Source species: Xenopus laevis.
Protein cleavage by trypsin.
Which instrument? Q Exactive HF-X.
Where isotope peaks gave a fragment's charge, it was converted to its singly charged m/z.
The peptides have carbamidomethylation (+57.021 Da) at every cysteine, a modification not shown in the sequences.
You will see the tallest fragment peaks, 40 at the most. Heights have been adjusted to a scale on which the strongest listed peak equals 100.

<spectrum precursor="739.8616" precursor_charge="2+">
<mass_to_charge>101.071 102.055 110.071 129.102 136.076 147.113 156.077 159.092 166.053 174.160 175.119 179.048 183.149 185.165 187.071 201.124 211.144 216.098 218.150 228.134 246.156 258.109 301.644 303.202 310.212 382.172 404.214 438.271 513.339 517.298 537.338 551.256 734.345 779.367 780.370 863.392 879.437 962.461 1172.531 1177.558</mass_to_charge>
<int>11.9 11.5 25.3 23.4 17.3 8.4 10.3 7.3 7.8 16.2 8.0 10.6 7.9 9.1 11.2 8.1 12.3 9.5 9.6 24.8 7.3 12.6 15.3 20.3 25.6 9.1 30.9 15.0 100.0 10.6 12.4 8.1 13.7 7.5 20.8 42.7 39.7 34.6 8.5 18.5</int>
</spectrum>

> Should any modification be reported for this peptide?
No.

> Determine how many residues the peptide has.
13 residues long.

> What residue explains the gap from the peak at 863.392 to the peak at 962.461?
Gap of 99.069 observed, consistent with residue mass 99.068 for valine (V).

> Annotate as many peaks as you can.
101.07 immonium Q | 102.06 immonium E | 175.12 y1 | 201.12 b2 | 246.16 y2 | 734.35 y6 | 863.39 y7 | 962.46 y8 | 1177.56 y10

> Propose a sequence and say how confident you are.
LSTSQVEEMVEAR
Chance of being right: 99%
Not ruled out: n/a

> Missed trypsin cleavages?
No.